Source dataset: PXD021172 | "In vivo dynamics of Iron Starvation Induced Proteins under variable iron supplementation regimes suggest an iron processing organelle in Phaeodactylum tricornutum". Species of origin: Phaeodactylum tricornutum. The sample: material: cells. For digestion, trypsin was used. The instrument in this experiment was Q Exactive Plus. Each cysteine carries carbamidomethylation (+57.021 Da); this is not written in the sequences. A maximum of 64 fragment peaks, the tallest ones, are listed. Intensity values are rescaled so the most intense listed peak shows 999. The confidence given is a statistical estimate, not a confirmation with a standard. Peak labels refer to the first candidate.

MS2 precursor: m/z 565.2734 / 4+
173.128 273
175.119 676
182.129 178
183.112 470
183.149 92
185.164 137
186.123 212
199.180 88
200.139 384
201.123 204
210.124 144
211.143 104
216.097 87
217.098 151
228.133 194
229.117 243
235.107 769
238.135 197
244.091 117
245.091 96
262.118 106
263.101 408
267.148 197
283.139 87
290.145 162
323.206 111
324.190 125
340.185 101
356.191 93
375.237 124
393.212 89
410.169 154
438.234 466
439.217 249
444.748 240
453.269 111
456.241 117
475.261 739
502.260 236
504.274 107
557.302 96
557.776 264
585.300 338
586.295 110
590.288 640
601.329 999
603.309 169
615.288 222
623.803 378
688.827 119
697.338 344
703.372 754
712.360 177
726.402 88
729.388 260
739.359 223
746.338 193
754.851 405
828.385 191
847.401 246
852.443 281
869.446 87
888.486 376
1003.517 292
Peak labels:
175.119 y1
290.145 y2
475.261 y4
238.135 y4^2
590.288 y5
703.372 y6
888.486 y8
444.748 y8^2
1003.517 y9
502.260 y9^2
623.803 y11^2
697.338 y12^2
754.851 y13^2
828.385 y14^2
228.133 b2
456.241 b4
603.309 b5
557.776 y10-18^2
615.288 y11-17^2
688.827 y12-17^2
746.338 y13-17^2
210.124 b2-18
323.206 b3-18
324.190 b3-17
438.234 b4-18
439.217 b4-17
585.300 b5-18
847.401 b7-18
200.139 a2
186.123 int(GK)
201.123 int(LD-28)
216.097 int(NE-28)
229.117 int(LD)
235.107 int(DF-28)
244.091 int(NE)
262.118 int(FN)
263.101 int(DF)
410.169 int(DFF)
Proposed peptide: QVLDFFDFNEDGKIDGKDR
Probability: 99%
Mods: none
Chemical formula: C100H148N26O34
Theoretical neutral mass: 2257.0651 Da
Explained intensity: 70%
Backbone bonds with an ion: 13 of 18
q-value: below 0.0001
From protein: EF-hand domain-containing protein (PHATRDRAFT_46364, B7G0Z2)
Position in protein: 147-165
Measured neutral mass: 2257.064 Da
Order taken from the database: Q1-V2, L3-D4, N9-E10, G12-K13, G16-K17